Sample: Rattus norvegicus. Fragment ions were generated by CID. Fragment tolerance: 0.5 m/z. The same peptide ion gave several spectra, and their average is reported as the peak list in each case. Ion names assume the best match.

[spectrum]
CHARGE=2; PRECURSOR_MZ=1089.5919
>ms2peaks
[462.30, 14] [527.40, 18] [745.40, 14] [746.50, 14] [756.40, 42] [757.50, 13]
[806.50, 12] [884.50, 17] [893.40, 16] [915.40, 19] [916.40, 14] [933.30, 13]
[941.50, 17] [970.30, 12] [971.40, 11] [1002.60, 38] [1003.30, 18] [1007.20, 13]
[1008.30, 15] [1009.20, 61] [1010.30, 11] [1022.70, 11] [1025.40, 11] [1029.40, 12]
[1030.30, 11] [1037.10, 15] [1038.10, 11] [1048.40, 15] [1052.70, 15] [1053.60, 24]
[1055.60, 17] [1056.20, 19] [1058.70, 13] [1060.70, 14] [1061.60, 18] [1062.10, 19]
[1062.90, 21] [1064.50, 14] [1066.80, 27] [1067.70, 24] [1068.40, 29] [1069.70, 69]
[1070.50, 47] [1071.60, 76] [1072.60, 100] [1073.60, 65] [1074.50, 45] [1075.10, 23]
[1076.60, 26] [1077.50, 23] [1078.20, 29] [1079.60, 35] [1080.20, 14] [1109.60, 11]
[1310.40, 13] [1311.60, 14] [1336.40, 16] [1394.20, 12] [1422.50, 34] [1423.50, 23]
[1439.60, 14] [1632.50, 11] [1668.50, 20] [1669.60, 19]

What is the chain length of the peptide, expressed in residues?
Peptide length = 22 residues.

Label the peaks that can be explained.
756.40 y8, 893.40 y9, 1109.60 y11, 1310.40 y13, 1439.60 y14, 806.50 y16^2, 1668.50 y17, 884.50 y18^2, 1069.70 b11, 1422.50 b14, 757.50 y8 13C, 1070.50 b11 13C, 1423.50 b14 13C, 1669.60 y17 13C

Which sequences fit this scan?
ILAIVGTAESNSEHPLGAAVTK
Assignment confidence: 0.99
Other contenders: none found